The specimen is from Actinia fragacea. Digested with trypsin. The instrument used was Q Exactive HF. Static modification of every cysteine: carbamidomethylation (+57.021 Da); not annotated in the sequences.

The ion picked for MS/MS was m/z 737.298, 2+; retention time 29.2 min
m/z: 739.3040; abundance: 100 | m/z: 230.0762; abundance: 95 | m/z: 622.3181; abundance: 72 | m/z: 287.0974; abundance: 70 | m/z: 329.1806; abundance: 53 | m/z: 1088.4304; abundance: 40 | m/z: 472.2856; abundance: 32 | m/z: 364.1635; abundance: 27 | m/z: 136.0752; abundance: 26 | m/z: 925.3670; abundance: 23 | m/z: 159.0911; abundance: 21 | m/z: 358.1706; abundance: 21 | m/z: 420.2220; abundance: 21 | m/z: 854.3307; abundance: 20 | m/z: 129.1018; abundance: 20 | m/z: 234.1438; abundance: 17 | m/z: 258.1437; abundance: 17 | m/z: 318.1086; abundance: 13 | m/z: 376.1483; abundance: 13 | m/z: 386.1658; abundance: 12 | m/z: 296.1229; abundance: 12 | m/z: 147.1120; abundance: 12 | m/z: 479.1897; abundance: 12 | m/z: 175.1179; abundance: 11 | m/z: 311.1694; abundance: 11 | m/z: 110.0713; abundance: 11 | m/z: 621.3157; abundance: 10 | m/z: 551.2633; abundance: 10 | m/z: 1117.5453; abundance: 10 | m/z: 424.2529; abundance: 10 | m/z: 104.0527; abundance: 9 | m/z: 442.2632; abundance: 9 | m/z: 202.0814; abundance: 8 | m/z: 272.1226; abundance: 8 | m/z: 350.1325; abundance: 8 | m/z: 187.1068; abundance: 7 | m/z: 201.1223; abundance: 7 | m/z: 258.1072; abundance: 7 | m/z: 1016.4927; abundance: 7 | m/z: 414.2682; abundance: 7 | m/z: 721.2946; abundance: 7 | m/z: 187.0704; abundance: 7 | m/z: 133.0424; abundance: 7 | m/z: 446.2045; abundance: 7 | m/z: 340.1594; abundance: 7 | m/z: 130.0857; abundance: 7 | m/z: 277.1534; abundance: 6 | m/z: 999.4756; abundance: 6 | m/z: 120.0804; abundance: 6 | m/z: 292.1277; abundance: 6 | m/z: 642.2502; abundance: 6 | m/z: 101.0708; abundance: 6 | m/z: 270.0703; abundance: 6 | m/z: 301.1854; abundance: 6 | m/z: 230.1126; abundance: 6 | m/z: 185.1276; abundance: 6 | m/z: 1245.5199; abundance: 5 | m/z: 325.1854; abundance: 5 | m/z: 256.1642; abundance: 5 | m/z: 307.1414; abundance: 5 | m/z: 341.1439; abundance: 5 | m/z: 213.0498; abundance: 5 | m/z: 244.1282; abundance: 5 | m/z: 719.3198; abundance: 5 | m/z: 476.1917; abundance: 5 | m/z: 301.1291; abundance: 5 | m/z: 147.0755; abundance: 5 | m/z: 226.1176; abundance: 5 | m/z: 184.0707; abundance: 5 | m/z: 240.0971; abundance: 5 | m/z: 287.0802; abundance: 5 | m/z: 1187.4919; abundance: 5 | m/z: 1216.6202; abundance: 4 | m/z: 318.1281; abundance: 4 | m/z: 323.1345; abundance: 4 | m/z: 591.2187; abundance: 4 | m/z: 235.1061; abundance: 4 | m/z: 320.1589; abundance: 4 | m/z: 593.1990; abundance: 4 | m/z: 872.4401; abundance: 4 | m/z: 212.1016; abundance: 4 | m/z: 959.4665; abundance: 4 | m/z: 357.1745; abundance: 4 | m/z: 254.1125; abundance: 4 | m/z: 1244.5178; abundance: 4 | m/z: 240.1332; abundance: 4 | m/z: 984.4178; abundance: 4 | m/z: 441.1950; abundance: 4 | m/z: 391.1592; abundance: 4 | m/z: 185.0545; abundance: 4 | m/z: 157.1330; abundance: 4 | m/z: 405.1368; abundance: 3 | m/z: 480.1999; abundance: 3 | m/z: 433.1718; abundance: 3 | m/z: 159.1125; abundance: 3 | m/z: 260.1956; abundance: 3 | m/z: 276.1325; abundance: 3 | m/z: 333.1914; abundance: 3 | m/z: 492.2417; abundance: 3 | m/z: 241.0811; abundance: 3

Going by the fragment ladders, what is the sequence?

A neutral mass of 1472.581 Da follows from the precursor at m/z 737.298 with charge 2+.

y ions, from the C-terminus, starting at water plus a proton (19.018):
y1 147.1120: +128.0942 = K
y2 307.1414: +160.0294 = C(+57.02)
y3 364.1635: +57.0221 = G
y4 479.1897: +115.0262 = D
y5 642.2502: +163.0605 = Y
y6 739.3040: +97.0538 = P
y7 854.3307: +115.0267 = D
y8 925.3670: +71.0363 = A
y9 1088.4304: +163.0634 = Y
y10 1187.4919: +99.0615 = V
y11 1244.5178: +57.0259 = G
Going from the last y ion to the whole peptide (MH+): 229.07 = a gap consistent with D + N

b ladder as read from the N-terminus, with a proton (1.007) as the base:
b2 230.0762: +229.0689 = a gap consistent with D + N
b3 287.0974: +57.0212 = G
b4 386.1658: +99.0684 = V

The steps fix {229.0689}GVYADPYDGCK, where a mass stands for residues that they leave open.

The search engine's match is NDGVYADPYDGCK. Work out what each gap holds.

ND weighs 229.070, for the gap of 229.0689.
Its calculated mass is 1472.588 Da, and the precursor gives 1472.581.

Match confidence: 99%
Identified fragments: y(1)-H2O (129.1018); y(1)-NH3 (130.0857); immonium C(cam) (133.0424); immonium Y (136.0752); y(1) (147.1120); int(AD) (187.0704); a(2) (202.0814); b(2)-NH3 (213.0498); b(2) (230.0762); int(YA) (235.1061); b(3)-NH3 (270.0703); int(DGV) (272.1226); b(3) (287.0974); y(2) (307.1414); int(GVY) (320.1589); int(YAD) (350.1325); a(4) (358.1706); y(3) (364.1635); int(DPY) (376.1483); b(4) (386.1658); int(PYDG) (433.1718); y(4) (479.1897); int(PYDGC) (593.1990); y(5) (642.2502); y(6)-H2O (721.2946); y(6) (739.3040); y(7) (854.3307); y(8) (925.3670); y(9) (1088.4304); y(10) (1187.4919); y(11) (1244.5178); y(11) isotope (1245.5199)